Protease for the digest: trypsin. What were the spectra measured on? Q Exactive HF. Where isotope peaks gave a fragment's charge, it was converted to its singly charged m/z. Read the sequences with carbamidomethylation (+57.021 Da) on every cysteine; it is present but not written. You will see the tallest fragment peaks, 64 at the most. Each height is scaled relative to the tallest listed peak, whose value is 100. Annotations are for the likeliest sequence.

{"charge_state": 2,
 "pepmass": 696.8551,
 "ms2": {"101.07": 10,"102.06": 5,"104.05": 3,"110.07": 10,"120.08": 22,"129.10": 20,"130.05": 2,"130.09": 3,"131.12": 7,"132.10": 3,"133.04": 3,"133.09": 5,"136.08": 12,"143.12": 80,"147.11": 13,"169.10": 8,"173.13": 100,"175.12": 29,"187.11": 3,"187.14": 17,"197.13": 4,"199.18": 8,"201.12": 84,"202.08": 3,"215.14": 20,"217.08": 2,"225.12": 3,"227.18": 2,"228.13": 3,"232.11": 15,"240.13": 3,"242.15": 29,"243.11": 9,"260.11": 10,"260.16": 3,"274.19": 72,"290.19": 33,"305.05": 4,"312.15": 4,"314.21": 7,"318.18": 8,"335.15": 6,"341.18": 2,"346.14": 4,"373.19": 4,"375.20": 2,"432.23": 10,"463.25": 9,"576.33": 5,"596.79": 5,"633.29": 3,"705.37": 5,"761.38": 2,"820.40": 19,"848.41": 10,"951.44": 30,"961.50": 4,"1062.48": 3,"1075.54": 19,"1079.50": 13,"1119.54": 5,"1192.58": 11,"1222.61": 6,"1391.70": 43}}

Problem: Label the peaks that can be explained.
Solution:
  175.12 y1 +R
  335.15 y2 +C
  463.25 y3 +K
  576.33 y4 +L
  705.37 y5 +E
  820.40 y6 +D
  951.44 y7 +M
  1079.50 y8 +Q
  1192.58 y9 +L
  596.79 y9++
  201.12 b2 +TV
  314.21 b3 +L
  1062.48 y8-NH3
  173.13 a2
  373.19 int LQM
  101.07 immonium Q
  102.06 immonium E
  104.05 immonium M
  133.04 immonium C(cam)

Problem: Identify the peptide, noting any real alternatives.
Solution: TVLQMDELKCR
P(correct): 0.99
Lower-ranked matches: -

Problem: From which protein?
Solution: Exosome RNA helicase MTR4 (Mtrex, Q9CZU3), residues 842 to 852 (other genes whose proteins hold it: 1).